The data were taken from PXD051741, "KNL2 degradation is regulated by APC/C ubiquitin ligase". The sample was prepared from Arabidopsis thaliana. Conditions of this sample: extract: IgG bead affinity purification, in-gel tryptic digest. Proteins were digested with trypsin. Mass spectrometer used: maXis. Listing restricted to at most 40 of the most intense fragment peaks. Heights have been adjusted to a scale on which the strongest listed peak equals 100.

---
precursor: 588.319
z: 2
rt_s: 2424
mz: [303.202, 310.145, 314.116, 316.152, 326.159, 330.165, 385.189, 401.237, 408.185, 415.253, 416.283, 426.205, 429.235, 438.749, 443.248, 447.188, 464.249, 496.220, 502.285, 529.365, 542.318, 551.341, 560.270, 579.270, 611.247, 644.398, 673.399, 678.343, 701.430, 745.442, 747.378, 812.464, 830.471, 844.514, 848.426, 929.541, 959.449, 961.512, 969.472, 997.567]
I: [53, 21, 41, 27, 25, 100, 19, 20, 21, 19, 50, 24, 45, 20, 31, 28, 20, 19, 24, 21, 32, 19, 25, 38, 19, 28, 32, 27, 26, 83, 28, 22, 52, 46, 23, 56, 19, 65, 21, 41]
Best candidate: EAMVTDIIVGK (0.99)
Formula: C51H90N12O17S
Matched intensity: 40%
Observed mass: 1174.623 Da
Assignments: 303.202 = y3+; 314.116 = b3-H2O+; 330.165 = int. TDI; 416.283 = y4+; 429.235 = int. VTDI; 443.248 = int. TDII; 447.188 = int. MVTD; 529.365 = y5+; 644.398 = y6+; 745.442 = y7+; 844.514 = y8+